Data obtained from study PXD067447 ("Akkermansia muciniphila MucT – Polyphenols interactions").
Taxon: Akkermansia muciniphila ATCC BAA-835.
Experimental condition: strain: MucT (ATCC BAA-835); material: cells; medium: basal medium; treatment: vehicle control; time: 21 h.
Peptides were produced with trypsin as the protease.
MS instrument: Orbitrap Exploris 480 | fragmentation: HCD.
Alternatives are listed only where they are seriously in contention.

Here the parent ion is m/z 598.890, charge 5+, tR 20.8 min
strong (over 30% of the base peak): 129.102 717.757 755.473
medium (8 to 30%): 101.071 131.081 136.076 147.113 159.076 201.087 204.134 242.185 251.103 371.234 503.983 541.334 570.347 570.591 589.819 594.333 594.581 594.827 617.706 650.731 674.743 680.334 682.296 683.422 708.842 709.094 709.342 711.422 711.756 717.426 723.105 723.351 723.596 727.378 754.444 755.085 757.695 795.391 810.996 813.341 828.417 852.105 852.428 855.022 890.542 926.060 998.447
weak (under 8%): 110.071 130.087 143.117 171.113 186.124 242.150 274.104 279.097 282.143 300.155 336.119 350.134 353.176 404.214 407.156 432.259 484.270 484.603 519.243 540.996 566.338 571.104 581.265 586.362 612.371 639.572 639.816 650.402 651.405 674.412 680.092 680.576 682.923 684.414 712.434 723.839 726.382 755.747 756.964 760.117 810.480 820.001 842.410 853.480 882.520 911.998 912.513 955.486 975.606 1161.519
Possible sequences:
* TGDYAVISKKEDHASNLYGKMYDAEGK (prob. 99%)
Formula: C130H200N34O45S
Bonds covered: 15 of 26
Source protein: ErfK/YbiS/YcfS/YnhG family protein (Amuc_0820, B2UQB8)
Neutral mass: 2989.414 Da
Order not shown by the fragments: T1-G2, S8-D12, H13-L17, G19-K20, A24-E25
Marked peaks:
110.07 immonium H
129.10 y1-18
130.09 y1-17
131.08 a2
136.08 immonium Y
147.11 y1
159.08 b2
186.12 y2-18
204.13 y2
274.10 b3
404.21 y4
519.24 y5
581.27 y10^2+
682.30 y6
757.70 y20^3+
795.39 y21^3+
813.34 y7
828.42 y22^3+
842.41 y15^2+
852.11 y23^3+
998.45 y9
1161.52 y10